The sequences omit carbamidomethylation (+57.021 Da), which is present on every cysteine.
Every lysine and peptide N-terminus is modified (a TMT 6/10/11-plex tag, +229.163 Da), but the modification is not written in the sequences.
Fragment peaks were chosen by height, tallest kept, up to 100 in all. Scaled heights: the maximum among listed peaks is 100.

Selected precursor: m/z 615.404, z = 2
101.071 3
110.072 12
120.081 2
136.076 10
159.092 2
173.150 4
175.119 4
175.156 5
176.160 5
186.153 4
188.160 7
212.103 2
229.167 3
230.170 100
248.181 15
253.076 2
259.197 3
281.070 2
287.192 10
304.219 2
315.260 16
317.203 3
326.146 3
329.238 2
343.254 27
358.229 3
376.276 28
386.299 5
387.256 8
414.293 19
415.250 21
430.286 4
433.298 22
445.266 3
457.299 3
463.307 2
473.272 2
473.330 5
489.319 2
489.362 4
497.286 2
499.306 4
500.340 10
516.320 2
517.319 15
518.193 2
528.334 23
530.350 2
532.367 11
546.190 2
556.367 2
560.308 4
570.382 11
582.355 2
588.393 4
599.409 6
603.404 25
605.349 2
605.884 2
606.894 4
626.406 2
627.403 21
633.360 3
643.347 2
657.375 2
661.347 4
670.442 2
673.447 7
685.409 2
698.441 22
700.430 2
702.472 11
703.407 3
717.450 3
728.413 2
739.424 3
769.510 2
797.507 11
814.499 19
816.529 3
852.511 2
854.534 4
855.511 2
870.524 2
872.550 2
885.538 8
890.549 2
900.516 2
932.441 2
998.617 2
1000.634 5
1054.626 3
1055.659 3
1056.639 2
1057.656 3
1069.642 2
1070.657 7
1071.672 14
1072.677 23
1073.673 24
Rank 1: GQLVAVGK (99%)
Explained intensity: 46% | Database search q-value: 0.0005 | Protein: CD109 antigen (CD109, Q6YHK3) | Protein positions: 504-511 | Taxon: Homo sapiens | Order not fixed by the main ion series: none
Ion assignments:
y1	376.276
y2	433.298
y3	532.367
y4	603.404
y5	702.472
b1	287.192
b2	415.250
b3	528.334
b4	627.403
b5	698.441
b6	797.507
b7	854.534
a1	259.197
a2	387.256
a3	500.340
a4	599.409
a5	670.442
a6	769.510
parent-NH3(2+)	606.894
Imm-Q	101.071
intact tag	230.170

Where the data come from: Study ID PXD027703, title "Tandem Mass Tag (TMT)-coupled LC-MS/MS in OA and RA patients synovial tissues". Sample organism: Homo sapiens. Protein digestion was performed with trypsin. Spectra were acquired by HCD fragmentation; the instrument was Q Exactive.